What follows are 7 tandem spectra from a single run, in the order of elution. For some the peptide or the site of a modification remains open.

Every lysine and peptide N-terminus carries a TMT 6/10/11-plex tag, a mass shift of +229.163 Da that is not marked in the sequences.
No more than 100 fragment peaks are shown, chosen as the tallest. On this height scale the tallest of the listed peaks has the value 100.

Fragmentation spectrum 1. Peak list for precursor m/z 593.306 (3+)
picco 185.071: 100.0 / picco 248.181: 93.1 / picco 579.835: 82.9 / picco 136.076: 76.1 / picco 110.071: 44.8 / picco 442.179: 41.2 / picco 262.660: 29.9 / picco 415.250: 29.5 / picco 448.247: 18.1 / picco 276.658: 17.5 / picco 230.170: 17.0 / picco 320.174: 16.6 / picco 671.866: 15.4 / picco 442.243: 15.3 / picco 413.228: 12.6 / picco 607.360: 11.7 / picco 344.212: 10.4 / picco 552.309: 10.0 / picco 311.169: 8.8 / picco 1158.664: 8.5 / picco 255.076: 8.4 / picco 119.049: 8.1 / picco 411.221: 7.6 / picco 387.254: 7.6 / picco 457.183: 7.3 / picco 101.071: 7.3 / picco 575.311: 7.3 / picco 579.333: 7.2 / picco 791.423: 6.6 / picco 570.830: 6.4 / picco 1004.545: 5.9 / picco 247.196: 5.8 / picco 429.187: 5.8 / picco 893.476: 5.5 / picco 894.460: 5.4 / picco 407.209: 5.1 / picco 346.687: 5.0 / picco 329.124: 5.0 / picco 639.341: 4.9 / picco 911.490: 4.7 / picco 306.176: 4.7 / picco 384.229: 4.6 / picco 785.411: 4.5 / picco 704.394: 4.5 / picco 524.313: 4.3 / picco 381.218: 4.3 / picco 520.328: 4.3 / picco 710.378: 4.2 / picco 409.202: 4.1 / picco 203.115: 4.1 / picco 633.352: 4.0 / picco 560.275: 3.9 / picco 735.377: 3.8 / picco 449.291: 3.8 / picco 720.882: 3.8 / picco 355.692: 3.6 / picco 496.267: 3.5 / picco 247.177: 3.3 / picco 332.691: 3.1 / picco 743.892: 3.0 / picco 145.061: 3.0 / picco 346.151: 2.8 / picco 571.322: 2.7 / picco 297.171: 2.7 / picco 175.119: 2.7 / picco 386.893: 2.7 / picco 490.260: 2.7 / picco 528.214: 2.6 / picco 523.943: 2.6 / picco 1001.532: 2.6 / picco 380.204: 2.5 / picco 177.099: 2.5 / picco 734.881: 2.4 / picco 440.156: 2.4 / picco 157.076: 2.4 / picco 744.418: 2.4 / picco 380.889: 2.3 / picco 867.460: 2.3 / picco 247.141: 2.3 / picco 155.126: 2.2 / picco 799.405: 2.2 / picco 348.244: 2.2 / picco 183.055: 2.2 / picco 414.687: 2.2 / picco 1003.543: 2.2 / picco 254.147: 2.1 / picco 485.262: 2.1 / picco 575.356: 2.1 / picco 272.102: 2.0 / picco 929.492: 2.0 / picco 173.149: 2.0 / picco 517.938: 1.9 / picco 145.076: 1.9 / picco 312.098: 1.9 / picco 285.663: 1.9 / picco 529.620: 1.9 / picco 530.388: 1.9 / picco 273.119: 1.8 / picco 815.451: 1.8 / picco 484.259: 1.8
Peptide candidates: not identified

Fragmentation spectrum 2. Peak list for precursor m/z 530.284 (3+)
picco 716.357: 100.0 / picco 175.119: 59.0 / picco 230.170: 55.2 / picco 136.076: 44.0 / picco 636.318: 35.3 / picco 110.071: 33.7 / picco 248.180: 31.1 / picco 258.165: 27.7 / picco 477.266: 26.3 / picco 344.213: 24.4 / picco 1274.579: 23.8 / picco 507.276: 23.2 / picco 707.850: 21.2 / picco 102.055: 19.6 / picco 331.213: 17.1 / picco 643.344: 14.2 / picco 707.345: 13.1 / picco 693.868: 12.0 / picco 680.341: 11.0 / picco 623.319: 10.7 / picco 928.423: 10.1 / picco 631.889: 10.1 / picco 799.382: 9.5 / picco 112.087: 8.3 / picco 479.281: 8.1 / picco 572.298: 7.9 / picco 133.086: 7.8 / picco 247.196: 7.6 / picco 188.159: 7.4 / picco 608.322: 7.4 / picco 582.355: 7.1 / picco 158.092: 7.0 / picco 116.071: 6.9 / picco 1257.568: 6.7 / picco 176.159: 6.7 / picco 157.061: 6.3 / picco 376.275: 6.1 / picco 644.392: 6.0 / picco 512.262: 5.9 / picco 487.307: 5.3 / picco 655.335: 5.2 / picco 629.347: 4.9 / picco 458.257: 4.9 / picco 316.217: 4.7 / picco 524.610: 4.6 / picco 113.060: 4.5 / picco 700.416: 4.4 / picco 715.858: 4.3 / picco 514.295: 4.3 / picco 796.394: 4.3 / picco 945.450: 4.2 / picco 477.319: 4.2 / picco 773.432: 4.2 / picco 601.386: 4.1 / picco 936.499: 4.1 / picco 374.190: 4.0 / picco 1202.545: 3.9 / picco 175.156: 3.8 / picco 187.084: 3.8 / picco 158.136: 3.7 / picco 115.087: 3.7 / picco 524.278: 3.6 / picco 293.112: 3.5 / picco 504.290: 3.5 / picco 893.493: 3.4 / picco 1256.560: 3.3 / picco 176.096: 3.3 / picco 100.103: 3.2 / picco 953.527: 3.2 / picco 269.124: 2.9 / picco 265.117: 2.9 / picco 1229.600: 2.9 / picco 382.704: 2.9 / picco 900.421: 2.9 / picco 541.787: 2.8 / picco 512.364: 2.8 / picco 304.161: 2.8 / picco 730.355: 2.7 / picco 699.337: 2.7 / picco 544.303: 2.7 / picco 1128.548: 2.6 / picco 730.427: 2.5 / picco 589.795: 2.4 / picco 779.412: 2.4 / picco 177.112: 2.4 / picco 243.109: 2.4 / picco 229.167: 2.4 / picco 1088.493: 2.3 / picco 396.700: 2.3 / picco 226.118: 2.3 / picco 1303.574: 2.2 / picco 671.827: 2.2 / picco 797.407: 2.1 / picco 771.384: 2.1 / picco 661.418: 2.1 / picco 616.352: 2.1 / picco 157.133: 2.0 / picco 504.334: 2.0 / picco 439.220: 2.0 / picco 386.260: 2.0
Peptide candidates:
1. NYEYEKER: fairly confident, 95%
Marked peaks: [(102.055, "Imm-E"), (112.087, "Imm-R-NH3"), (136.076, "Imm-Y"), (158.092, "y1-NH3"), (175.119, "y1"), (230.170, "intact tag"), (304.161, "y2"), (316.217, "a1"), (331.213, "y3^2+"), (344.213, "b1"), (477.266, "y5^2+"), (479.281, "a2"), (507.276, "b2"), (524.278, "prec-H2O^3+"), (524.610, "prec-NH3^3+"), (541.787, "y6^2+"), (608.322, "a3"), (616.352, "internal EKE"), (623.319, "y7^2+"), (636.318, "b3"), (643.344, "b6^2+"), (644.392, "y3-NH3"), (661.418, "y3"), (771.384, "a4"), (773.432, "y4-NH3"), (779.412, "internal EYEK"), (799.382, "b4"), (928.423, "b5"), (936.499, "y5-NH3"), (953.527, "y5")]

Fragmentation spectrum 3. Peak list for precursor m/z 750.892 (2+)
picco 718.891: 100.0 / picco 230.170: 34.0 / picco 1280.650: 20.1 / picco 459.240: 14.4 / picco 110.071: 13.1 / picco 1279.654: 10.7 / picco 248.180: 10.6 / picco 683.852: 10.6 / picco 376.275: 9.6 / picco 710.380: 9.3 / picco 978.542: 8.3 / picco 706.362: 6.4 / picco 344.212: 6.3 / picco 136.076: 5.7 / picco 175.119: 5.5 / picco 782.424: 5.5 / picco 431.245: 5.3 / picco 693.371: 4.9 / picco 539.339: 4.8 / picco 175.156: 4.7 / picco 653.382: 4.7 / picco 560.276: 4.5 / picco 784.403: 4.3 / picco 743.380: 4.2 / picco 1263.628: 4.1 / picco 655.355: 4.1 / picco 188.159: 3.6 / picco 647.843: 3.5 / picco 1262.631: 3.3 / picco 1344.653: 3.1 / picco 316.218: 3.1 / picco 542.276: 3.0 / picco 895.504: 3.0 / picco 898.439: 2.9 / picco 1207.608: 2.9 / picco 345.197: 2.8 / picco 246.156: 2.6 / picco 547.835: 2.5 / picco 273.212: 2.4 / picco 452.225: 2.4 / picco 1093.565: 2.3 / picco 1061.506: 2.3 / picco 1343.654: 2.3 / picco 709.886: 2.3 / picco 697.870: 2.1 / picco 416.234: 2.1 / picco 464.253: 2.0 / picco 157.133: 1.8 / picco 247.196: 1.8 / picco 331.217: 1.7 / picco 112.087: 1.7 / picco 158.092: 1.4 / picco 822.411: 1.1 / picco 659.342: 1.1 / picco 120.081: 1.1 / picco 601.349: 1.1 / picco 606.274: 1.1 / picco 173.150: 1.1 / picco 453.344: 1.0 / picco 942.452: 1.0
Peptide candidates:
1. NDM(+15.99)LENYK: fairly confident, 95%
Marked peaks: [(136.076, "Imm-Y"), (230.170, "intact tag"), (316.218, "a1"), (344.212, "b1"), (376.275, "y1"), (431.245, "a2"), (459.240, "b2"), (539.339, "y2"), (542.276, "b3-CH4SO"), (606.274, "b3"), (653.382, "y3"), (718.891, "prec-CH4SO^2+"), (782.424, "y4"), (784.403, "b5-CH4SO"), (895.504, "y5"), (978.542, "y6-CH4SO"), (1061.506, "b7-CH4SO"), (1093.565, "y7-CH4SO")]

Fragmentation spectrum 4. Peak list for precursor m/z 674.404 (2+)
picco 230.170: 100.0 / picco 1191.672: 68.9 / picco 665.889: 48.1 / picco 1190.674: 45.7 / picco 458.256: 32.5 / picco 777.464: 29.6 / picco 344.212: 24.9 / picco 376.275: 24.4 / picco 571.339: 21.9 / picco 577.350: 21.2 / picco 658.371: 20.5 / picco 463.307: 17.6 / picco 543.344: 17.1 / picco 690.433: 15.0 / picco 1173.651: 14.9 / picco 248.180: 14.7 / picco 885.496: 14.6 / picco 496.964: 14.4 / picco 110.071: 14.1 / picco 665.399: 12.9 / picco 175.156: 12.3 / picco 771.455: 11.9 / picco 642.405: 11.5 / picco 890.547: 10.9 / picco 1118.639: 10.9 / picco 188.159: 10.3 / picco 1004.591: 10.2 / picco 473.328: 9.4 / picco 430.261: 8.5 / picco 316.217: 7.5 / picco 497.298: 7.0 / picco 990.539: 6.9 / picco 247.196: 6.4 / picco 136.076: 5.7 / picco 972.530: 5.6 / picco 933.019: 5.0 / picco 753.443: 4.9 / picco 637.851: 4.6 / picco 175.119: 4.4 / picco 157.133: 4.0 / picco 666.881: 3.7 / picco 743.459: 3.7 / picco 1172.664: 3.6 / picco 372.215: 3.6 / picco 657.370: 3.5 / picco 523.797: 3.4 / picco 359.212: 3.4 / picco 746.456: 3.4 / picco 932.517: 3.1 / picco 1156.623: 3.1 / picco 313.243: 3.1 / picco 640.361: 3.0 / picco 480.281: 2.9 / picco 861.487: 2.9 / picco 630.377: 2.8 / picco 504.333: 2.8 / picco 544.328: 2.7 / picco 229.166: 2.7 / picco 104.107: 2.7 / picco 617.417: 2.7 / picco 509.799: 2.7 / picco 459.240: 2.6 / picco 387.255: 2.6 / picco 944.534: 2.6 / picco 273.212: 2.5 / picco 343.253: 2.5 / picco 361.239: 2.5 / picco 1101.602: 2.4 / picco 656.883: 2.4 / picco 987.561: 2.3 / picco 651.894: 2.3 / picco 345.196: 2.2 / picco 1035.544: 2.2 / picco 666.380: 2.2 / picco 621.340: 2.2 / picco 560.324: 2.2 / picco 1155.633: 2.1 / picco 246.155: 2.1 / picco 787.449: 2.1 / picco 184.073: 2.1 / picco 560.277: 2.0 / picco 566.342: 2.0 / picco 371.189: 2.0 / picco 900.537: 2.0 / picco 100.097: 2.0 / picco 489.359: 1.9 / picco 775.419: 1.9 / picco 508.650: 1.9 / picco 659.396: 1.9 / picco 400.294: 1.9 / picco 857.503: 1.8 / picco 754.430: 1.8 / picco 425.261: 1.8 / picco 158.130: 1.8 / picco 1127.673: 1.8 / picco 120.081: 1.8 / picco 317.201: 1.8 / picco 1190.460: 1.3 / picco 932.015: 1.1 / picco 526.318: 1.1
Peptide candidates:
1. NNLSLNSK: confident, 98%
Marked peaks: [(230.170, "intact tag"), (316.217, "a1"), (344.212, "b1"), (376.275, "y1"), (430.261, "a2"), (458.256, "b2"), (463.307, "y2"), (543.344, "a3"), (560.324, "y3-NH3"), (571.339, "b3"), (577.350, "y3"), (630.377, "a4"), (640.361, "b4-H2O"), (658.371, "b4"), (665.399, "prec-H2O^2+"), (665.889, "prec-NH3^2+"), (690.433, "y4"), (743.459, "a5"), (753.443, "b5-H2O"), (754.430, "b5-NH3"), (771.455, "b5"), (777.464, "y5"), (857.503, "a6"), (885.496, "b6"), (890.547, "y6"), (944.534, "a7"), (972.530, "b7"), (987.561, "y7-NH3"), (1004.591, "y7")]

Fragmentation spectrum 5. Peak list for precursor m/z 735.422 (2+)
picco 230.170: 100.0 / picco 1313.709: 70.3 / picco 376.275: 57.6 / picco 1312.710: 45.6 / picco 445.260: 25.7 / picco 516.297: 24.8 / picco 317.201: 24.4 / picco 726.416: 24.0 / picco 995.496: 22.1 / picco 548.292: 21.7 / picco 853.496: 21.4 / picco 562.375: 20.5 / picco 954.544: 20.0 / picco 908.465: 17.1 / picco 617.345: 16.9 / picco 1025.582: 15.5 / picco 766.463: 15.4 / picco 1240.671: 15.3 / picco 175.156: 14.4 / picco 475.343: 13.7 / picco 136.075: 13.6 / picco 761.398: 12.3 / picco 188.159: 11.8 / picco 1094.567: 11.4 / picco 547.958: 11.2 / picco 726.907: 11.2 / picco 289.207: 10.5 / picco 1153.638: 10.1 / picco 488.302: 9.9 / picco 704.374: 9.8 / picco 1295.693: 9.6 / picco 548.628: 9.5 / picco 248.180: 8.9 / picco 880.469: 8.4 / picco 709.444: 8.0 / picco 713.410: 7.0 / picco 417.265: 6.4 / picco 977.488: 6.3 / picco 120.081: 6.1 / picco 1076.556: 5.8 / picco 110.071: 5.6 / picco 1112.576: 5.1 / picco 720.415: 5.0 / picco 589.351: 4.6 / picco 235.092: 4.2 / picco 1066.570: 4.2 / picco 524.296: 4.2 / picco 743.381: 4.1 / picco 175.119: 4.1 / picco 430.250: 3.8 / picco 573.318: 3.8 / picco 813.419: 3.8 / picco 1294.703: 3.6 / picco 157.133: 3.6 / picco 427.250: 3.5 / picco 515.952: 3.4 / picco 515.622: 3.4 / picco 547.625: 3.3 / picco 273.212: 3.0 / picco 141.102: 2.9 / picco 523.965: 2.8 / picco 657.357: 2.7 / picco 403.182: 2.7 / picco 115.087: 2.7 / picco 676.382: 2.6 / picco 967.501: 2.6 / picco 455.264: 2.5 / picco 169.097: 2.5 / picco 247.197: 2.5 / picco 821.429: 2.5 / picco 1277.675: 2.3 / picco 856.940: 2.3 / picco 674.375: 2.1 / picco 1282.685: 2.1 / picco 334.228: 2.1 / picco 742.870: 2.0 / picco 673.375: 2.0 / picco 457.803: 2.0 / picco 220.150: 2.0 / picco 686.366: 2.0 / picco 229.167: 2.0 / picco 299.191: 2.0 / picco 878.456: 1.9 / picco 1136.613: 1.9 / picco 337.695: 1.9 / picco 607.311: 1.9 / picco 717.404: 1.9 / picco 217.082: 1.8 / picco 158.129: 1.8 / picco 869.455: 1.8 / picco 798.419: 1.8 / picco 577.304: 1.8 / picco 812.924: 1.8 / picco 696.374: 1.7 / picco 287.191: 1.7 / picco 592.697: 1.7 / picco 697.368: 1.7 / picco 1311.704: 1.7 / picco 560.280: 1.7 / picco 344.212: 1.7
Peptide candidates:
1. SQATSGFSVK: confident, 99%
Marked peaks: [(120.081, "Imm-F"), (230.170, "intact tag"), (289.207, "a1"), (317.201, "b1"), (376.275, "y1"), (417.265, "a2"), (427.250, "y6^2+"), (445.260, "b2"), (475.343, "y2"), (488.302, "a3"), (516.297, "b3"), (562.375, "y3"), (589.351, "a4"), (617.345, "b4"), (676.382, "a5"), (686.366, "b5-H2O"), (704.374, "b5"), (709.444, "y4"), (726.416, "prec-H2O^2+"), (726.907, "prec-NH3^2+"), (743.381, "b6-H2O"), (761.398, "b6"), (766.463, "y5"), (853.496, "y6"), (880.469, "a7"), (908.465, "b7"), (954.544, "y7"), (967.501, "a8"), (977.488, "b8-H2O"), (995.496, "b8"), (1025.582, "y8"), (1066.570, "a9"), (1076.556, "b9-H2O"), (1094.567, "b9"), (1136.613, "y9-NH3"), (1153.638, "y9")]

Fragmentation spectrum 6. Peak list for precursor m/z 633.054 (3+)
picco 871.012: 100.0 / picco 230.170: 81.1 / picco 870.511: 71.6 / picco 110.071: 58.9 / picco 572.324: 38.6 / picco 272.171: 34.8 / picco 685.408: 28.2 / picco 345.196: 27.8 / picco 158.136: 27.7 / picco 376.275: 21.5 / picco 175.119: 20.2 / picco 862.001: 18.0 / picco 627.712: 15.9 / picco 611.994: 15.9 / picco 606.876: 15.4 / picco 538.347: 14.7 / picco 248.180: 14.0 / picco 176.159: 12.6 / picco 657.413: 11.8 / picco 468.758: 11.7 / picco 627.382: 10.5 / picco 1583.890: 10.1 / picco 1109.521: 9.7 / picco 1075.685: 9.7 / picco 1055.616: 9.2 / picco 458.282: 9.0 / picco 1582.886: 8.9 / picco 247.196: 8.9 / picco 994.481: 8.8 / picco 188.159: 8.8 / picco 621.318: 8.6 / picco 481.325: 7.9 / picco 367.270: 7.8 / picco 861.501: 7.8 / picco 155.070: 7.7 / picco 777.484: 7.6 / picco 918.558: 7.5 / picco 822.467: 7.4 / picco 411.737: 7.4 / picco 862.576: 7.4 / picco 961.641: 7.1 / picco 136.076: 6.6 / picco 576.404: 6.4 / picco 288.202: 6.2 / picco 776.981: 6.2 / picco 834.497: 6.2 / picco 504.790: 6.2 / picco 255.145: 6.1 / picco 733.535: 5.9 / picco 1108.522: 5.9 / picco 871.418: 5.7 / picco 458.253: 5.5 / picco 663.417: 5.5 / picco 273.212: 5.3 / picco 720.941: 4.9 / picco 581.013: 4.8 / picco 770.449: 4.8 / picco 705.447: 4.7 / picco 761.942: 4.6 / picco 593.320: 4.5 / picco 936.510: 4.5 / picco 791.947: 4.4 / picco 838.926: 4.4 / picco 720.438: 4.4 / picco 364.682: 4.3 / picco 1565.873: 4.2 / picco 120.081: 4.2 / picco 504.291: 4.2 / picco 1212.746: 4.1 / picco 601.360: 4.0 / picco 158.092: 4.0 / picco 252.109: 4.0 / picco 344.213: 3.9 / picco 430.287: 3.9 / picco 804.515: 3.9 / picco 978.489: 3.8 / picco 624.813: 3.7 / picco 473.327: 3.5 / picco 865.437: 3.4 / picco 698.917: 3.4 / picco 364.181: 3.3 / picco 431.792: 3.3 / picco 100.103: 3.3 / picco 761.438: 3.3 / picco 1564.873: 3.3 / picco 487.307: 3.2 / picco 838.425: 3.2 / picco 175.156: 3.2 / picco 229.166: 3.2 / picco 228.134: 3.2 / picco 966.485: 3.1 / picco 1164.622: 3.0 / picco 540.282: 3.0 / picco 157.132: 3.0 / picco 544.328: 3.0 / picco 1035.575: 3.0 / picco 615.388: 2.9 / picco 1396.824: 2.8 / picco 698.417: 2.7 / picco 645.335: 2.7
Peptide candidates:
1. DINIHNVEKK: confident, 99%
Marked peaks: [(110.071, "Imm-H"), (230.170, "intact tag"), (345.196, "b1"), (367.270, "y2^2+"), (376.275, "y1"), (411.737, "b5^2+"), (430.287, "a2"), (431.792, "y3^2+"), (458.282, "b2"), (468.758, "b6^2+"), (481.325, "y4^2+"), (538.347, "y5^2+"), (544.328, "a3"), (572.324, "b3"), (606.876, "y6^2+"), (627.382, "prec-NH3^3+"), (627.712, "prec-NH3^3+ M+1"), (657.413, "a4"), (663.417, "y7^2+"), (685.408, "b4"), (720.438, "y8^2+"), (720.941, "y8^2+ M+1"), (733.535, "y2"), (761.438, "b9^2+"), (761.942, "b9^2+ M+1"), (776.981, "y9^2+"), (777.484, "y9^2+ M+1"), (822.467, "b5"), (862.576, "y3"), (936.510, "b6"), (961.641, "y4"), (1035.575, "b7"), (1075.685, "y5"), (1164.622, "b8"), (1212.746, "y6")]

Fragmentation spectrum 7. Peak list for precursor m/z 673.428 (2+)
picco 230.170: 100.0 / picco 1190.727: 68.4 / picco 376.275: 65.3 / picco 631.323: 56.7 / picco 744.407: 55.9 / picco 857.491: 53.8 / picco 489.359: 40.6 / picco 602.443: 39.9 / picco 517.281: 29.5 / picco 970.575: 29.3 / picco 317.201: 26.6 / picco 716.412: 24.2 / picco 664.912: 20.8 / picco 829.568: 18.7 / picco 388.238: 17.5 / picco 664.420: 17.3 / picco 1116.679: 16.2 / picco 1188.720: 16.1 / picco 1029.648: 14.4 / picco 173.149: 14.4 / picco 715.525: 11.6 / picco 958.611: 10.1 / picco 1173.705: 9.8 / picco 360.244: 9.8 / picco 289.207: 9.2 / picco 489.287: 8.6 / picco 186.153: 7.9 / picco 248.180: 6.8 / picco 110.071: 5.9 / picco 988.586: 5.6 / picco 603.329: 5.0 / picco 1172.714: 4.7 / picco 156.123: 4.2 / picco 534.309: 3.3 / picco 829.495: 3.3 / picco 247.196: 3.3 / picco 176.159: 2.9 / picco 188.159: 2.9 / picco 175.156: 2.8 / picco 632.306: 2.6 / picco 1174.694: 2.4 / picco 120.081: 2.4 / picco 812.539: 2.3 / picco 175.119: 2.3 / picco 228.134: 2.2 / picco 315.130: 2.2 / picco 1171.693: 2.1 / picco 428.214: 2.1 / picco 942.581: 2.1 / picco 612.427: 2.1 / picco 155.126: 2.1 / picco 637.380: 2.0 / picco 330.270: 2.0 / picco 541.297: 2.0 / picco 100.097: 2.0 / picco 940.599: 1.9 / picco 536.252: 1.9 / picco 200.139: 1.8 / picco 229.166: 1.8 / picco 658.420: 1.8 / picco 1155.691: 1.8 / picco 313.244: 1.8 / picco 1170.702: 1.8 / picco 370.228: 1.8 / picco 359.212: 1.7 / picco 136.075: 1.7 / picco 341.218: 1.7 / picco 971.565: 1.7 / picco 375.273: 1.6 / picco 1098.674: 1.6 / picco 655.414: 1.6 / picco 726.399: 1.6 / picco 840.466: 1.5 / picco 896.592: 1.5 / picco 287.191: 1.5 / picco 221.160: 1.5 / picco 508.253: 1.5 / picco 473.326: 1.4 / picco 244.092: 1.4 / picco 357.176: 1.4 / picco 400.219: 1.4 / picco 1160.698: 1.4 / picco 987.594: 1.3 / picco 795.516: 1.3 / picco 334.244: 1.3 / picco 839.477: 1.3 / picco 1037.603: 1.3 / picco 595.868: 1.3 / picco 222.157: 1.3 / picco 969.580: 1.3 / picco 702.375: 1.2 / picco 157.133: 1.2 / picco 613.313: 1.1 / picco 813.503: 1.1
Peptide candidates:
1. SAENILLK: confident, 98%
Marked peaks: [(200.139, "internal NI-CO"), (228.134, "internal NI"), (230.170, "intact tag"), (244.092, "internal EN"), (289.207, "a1"), (315.130, "internal AEN"), (317.201, "b1"), (341.218, "internal NIL"), (357.176, "internal ENI"), (360.244, "a2"), (370.228, "b2-H2O"), (376.275, "y1"), (388.238, "b2"), (428.214, "internal AENI"), (489.287, "a3"), (489.359, "y2"), (517.281, "b3"), (602.443, "y3"), (603.329, "a4"), (613.313, "b4-H2O"), (631.323, "b4"), (664.420, "prec-H2O^2+"), (664.912, "prec-NH3^2+"), (715.525, "y4"), (716.412, "a5"), (726.399, "b5-H2O"), (744.407, "b5"), (812.539, "y5-NH3"), (829.495, "a6"), (829.568, "y5"), (839.477, "b6-H2O"), (840.466, "b6-NH3"), (857.491, "b6"), (940.599, "y6-H2O"), (942.581, "a7"), (958.611, "y6"), (970.575, "b7"), (1029.648, "y7")]

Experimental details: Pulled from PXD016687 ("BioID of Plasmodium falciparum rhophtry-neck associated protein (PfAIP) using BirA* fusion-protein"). The sample is from Plasmodium falciparum. The sample: material: schizont-infected erythrocytes; genotype: PfAIP-2xFKBP-GFP with mCherry-FRB-BirA* ligase; extract: streptavidin enrichment of biotinylated proteins; method: TMT labelling, nanoLC-MS/MS Q Exactive Plus, positive DDA; mixed samples: rapalog-treated and untreated. Cleaved with trypsin.